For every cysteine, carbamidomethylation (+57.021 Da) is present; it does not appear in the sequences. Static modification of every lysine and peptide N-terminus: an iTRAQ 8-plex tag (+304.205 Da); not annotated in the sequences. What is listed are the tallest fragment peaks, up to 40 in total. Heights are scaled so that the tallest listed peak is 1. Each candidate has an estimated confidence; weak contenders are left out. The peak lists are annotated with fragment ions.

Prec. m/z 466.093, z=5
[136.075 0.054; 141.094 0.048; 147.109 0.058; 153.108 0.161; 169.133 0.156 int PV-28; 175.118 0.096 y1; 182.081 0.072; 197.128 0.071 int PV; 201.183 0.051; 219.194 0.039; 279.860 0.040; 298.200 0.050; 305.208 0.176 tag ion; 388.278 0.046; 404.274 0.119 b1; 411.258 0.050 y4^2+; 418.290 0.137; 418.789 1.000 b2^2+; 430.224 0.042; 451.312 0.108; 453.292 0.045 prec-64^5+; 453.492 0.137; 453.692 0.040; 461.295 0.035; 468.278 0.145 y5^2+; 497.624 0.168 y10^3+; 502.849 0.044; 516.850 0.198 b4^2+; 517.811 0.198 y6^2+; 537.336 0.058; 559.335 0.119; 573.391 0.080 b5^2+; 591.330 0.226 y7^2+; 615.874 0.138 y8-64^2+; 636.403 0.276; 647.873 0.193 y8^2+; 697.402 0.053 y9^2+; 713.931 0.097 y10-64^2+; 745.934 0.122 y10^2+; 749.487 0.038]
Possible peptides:
#1 VKPVLM(ox)VNKVDR (prob. 0.99)
Mods: oxidation on M6 | Molecular formula: C83[13C]21H184N27[15N]3O26S | Calculated monoisotopic mass: 2325.4334 Da | Source protein: Tr-type G domain-containing protein (PTTT1_LOCUS10886, A0A8J9X1A3) | Position in protein: 59-70 | Residues whose order the peaks leave open: K9-D11

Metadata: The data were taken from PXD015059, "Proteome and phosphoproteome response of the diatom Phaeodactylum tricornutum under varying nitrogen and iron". The material is from Phaeodactylum tricornutum. Sample details: material: cells. Proteolytic enzyme: trypsin. Spectra from LTQ Orbitrap Velos.